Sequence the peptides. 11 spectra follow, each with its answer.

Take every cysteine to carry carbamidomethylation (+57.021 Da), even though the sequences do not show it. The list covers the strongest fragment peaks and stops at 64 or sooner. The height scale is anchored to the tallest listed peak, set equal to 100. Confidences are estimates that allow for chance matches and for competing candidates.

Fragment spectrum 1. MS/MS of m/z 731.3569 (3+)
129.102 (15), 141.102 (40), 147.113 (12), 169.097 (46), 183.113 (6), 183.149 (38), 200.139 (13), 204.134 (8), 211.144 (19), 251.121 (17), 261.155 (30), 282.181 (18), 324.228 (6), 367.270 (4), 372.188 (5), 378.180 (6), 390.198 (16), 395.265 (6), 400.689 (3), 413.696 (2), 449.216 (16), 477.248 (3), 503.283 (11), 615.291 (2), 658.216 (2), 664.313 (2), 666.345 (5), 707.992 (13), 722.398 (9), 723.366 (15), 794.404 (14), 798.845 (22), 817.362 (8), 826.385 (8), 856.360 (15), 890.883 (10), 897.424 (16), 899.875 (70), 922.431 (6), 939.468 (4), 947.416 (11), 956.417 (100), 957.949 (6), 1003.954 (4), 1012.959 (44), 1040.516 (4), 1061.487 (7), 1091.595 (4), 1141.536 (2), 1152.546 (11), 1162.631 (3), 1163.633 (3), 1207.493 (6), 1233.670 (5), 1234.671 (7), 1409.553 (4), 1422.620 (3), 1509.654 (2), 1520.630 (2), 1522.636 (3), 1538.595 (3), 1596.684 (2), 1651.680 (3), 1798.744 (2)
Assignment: AHASPFSGALTPSAPPGPEMNR
Chance of being right: 90%
Precursor error: +0.4 ppm
Explained peaks: 449.216 y8^2, 897.424 y8, 1152.546 y11, 826.385 b9, 378.180 b8^2, 939.468 b10, 1040.516 b11, 400.689 y7^2, 413.696 b9^2

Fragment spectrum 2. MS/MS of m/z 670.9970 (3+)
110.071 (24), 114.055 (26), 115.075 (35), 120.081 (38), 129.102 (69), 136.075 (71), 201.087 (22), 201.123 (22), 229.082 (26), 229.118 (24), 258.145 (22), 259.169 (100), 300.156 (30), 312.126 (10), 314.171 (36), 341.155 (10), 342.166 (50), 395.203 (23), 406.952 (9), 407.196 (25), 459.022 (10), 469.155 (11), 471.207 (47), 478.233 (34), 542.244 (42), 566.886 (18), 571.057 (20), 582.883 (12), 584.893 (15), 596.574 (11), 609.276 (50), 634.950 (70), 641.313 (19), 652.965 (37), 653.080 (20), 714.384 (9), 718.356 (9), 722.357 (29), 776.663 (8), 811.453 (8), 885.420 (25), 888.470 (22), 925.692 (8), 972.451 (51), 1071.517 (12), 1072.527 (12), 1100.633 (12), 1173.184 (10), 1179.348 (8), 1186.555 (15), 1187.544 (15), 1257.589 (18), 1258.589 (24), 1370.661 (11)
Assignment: [+42.0106]-ADLEAVLADVSYLMAMEK
Chance of being right: 99%
Precursor error: +0.1 ppm
Explained peaks: 136.075 imm Y, 129.102 y1-18, 972.451 y8, 342.166 b3, 609.276 y5, 471.207 b4, 542.244 b5, 314.171 a3, 478.233 y4, 300.156 int. EAV, 722.357 y6, 229.082 b2, 114.055 b1, 407.196 y3, 885.420 y7, 1258.589 y11 isotope, 229.118 int. DL, 201.123 int. DL-28, 201.087 a2, 258.145 y2-18, 641.313 b6, 1257.589 y11, 1186.555 y10, 1072.527 y9 isotope, 1071.517 y9, 1370.661 y12

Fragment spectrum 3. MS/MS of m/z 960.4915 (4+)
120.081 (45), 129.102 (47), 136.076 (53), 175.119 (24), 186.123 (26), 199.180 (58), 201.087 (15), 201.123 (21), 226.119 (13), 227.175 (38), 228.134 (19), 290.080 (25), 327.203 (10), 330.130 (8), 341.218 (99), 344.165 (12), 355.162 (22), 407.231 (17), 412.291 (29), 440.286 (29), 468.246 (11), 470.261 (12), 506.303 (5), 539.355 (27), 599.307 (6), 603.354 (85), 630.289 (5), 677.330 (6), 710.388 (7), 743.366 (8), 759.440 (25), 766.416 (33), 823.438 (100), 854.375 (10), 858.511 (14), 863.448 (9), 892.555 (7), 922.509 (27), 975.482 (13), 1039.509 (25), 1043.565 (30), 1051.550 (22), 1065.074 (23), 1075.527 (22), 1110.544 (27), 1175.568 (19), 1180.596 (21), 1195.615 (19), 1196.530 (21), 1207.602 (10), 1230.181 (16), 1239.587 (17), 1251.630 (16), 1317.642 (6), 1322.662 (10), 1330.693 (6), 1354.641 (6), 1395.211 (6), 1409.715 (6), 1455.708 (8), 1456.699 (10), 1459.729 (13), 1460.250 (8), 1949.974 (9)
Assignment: ILNVPQELYEKGYVKDVDDGLQAAEEVGYPVM[+15.9949]IK
Chance of being right: 90%
Precursor error: -0.5 ppm
Explained peaks: 823.438 y7, 341.218 b3, 603.354 y5, 199.180 a2, 136.076 imm Y, 129.102 y1-18, 227.175 b2, 766.416 y6, 440.286 b4, 412.291 a4, 922.509 y8, 539.355 y5-64, 186.123 int. KG, 759.440 y7-64, 1051.550 y9, 355.162 int. PQE, 1180.596 y10, 228.134 int. LN, 407.231 y3, 1251.630 y11, 201.087 int. AE, 858.511 y8-64, 975.482 y18^2, 226.119 int. PQ, 344.165 int. PVM[+15.9949], 468.246 int. PQEL, 327.203 int. LNV, 1322.662 y12, 1949.974 y18, 863.448 b23^3, 330.130 int. DVD, 506.303 y4

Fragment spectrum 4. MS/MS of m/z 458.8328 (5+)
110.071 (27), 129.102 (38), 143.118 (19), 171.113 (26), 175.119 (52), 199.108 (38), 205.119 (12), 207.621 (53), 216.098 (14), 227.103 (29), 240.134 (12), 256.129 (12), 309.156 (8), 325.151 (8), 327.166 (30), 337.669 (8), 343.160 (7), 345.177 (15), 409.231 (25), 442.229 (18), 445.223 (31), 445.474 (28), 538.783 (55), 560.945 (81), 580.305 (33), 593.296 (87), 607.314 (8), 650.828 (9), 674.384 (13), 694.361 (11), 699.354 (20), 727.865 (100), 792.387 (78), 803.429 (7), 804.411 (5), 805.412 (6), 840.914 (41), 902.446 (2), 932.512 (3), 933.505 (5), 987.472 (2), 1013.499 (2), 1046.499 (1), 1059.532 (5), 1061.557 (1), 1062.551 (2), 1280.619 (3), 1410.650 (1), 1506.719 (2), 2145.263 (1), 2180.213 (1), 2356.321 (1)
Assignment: VASSPAPPEGPSHPREPSTPHR
Chance of being right: 99%
Precursor error: +1.1 ppm
Explained peaks: 727.865 y13^2, 593.296 y16^3, 560.945 y15^3, 792.387 y14^2, 538.783 y9^2, 175.119 y1, 840.914 y15^2, 199.108 int. TP, 327.166 b4-18, 227.103 int. PE, 110.071 imm H, 171.113 b2, 409.231 y3, 699.354 y12^2, 143.118 a2, 442.229 b5, 345.177 b4, 205.119 y3^2, 256.129 int. SPA, 240.134 b3-18, 694.361 y6, 650.828 y11^2, 607.314 y10^2, 343.160 int. ASSP

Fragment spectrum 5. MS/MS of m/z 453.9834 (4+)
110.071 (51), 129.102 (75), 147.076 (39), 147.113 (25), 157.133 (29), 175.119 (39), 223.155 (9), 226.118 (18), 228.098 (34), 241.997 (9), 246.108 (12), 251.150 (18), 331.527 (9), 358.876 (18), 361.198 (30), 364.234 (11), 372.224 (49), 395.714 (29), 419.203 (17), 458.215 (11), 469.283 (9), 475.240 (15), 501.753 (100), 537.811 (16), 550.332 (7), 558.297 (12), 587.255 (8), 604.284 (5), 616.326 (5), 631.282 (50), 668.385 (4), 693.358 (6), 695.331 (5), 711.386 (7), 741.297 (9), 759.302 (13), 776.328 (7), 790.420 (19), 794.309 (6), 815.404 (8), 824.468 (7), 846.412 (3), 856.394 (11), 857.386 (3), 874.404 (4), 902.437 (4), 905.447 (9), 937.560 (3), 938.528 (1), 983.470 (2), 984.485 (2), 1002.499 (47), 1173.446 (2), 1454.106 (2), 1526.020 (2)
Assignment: ILHGFKNQVGDENWR
Chance of being right: 99%
Precursor error: -1.2 ppm
Explained peaks: 110.071 imm H, 175.119 y1, 361.198 y2, 475.240 y3, 759.302 y6-17, 458.215 y3-17, 364.234 b3, 587.255 y4-17, 776.328 y6, 604.284 y4, 857.386 y7-18, 938.528 b8

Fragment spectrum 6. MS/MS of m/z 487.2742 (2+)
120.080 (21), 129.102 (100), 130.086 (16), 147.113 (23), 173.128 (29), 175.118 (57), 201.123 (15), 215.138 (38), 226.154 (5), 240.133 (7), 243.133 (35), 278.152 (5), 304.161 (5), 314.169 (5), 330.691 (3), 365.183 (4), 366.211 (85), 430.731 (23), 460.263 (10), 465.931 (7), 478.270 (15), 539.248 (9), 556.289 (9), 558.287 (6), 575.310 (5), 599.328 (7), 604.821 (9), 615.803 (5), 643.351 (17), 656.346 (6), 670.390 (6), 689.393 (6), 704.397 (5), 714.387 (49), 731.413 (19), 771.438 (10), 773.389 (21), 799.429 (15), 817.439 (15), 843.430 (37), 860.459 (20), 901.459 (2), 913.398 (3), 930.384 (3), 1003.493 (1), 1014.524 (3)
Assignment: IEASLRER
Chance of being right: 99%
Precursor error: -1.4 ppm
Explained peaks: 366.211 y6^2, 175.118 y1, 714.387 y6-17, 215.138 a2, 843.430 y7-17, 243.133 b2, 173.128 int. SL-28, 430.731 y7^2, 860.459 y7, 731.413 y6, 643.351 y5-17, 201.123 int. SL, 478.270 precursor-18^2, 799.429 b7, 460.263 y3, 771.438 a7, 670.390 b6, 304.161 y2, 314.169 b3, 330.691 y5^2

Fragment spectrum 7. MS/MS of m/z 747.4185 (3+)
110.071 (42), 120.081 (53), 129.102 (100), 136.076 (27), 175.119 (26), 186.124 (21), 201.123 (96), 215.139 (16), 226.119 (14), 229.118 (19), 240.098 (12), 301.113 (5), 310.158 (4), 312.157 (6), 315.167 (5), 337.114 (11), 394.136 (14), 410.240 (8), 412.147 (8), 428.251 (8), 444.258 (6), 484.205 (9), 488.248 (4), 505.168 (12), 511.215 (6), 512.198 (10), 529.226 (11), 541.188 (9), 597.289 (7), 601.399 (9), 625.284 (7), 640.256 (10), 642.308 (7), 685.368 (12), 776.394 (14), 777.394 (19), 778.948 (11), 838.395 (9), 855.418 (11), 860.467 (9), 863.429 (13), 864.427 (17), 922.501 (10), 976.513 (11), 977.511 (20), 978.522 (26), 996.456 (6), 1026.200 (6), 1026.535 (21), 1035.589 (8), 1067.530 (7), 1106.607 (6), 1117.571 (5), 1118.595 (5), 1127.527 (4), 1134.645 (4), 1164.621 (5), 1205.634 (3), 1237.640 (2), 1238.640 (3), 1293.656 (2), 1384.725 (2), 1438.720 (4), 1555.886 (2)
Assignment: TLVAHYPPVQVLFEKGNLSK
Chance of being right: 90%
Precursor error: -1.3 ppm
Explained peaks: 129.102 y1-18, 120.081 imm F, 110.071 imm H, 136.076 imm Y, 215.139 b2, 685.368 b6, 922.501 y8, 1035.589 y9, 1106.607 b10, 315.167 int. EKG, 1134.645 y10, 1555.886 y14

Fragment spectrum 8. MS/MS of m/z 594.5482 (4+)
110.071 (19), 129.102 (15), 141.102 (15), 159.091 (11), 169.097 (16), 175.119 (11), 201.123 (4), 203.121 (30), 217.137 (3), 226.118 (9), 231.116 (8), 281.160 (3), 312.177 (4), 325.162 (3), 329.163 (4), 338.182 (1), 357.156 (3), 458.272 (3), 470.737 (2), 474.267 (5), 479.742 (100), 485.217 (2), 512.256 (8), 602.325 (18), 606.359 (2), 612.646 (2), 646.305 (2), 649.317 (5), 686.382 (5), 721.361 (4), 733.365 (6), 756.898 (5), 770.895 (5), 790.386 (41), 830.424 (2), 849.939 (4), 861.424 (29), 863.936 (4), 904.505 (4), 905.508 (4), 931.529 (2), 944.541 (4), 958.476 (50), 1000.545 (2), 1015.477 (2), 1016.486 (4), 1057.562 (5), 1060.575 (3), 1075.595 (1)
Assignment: LTRDQWEDRIQVWHAEHR
Chance of being right: 90%
Precursor error: -1.8 ppm
Explained peaks: 110.071 imm H, 175.119 y1, 159.091 imm W, 512.256 y4, 649.317 y5, 770.895 b12^2, 863.936 b13^2, 721.361 b11^2, 312.177 y2, 325.162 y5^2

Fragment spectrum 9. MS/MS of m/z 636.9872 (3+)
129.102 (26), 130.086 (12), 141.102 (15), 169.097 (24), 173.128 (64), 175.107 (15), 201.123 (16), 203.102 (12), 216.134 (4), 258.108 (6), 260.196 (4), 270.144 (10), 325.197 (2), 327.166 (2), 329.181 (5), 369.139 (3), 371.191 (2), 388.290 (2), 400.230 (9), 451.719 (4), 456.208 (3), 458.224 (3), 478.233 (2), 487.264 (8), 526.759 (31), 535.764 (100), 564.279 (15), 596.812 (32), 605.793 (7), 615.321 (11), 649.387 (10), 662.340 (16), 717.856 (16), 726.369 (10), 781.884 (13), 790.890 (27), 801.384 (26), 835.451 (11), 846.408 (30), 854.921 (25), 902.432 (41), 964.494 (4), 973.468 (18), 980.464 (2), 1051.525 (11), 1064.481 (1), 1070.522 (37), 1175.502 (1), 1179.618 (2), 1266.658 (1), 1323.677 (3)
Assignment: SLQEQGSKSEGESSSKLK
Chance of being right: 99%
Precursor error: -2.0 ppm
Explained peaks: 173.128 a2, 846.408 y16-17^2, 790.890 y15^2, 129.102 y1-18, 854.921 y16^2, 662.340 y13^2, 201.123 b2, 717.856 y14-17^2, 781.884 y15-18^2, 130.086 y1-17, 835.451 y8, 1051.525 y10, 726.369 y14^2, 649.387 y6, 329.181 b3, 260.196 y2, 964.494 y9, 1323.677 y13, 458.224 b4, 325.197 y6^2, 1179.618 y11, 371.191 int. LQE, 388.290 y3, 1266.658 y12

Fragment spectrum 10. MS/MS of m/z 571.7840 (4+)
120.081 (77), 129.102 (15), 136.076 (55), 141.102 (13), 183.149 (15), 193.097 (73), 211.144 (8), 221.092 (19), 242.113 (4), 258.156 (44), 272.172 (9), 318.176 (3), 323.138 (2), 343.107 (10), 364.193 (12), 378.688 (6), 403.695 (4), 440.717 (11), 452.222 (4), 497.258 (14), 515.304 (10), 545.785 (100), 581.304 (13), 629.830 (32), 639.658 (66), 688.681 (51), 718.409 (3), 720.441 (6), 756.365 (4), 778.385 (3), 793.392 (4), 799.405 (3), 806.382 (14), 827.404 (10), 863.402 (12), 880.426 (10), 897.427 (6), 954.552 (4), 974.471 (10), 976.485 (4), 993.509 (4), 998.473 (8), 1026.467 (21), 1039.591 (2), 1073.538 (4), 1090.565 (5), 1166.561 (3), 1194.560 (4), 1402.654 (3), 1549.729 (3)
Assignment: GYFPRFEEPAPLSYDSRPR
Chance of being right: 99%
Precursor error: -0.2 ppm
Explained peaks: 545.785 y9^2, 120.081 imm F, 193.097 a2, 639.658 y16^3, 136.076 imm Y, 688.681 y17^3, 258.156 y4^2, 629.830 y11^2, 1026.467 b8, 221.092 b2, 183.149 int. PL-28, 497.258 y8^2, 581.304 y10^2, 364.193 y9^3, 863.402 y7-17, 440.717 y7^2, 880.426 y7, 515.304 y4, 272.172 y2, 998.473 b17-17^2, 211.144 int. PL, 897.427 b7, 1090.565 y9, 976.485 y8-17, 793.392 y6, 1194.560 b10, 993.509 y8, 756.365 int. PRFEEP, 1073.538 y9-17, 1166.561 a10

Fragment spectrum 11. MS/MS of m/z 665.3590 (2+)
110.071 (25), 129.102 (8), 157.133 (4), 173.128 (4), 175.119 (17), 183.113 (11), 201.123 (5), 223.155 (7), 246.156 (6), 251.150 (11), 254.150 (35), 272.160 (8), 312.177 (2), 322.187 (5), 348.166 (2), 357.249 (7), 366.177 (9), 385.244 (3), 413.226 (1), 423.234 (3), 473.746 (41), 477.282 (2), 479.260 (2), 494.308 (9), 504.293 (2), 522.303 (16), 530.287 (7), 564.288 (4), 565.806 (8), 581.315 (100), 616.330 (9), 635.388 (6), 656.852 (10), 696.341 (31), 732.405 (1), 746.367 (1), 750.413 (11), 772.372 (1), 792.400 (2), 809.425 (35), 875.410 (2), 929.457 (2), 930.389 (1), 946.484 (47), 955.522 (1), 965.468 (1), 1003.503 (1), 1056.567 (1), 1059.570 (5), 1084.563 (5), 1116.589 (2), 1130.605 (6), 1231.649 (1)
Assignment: GRLKEELEEAR
Chance of being right: 90%
Precursor error: -1.0 ppm
Explained peaks: 175.119 y1, 656.852 precursor-17^2, 246.156 y2, 1084.563 b9, 1116.589 y9, 875.410 y7, 955.522 b8, 746.367 y6, 1003.503 y8, 1056.567 a9

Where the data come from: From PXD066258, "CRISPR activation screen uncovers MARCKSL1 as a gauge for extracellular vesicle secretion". Organism(s): Homo sapiens. The study asks how cells balance plasma membrane budding and late endosome fusion in extracellular vesicle release, following up a CRISPRa screen that identified MARCKSL1 as a regulator of CD63 surface display. These runs are gel bands from TurboID proximity biotinylation pull-downs used to find MARCKSL1 interaction partners in human cells. The digesting enzyme was trypsin. MS2 fragmentation method: HCD.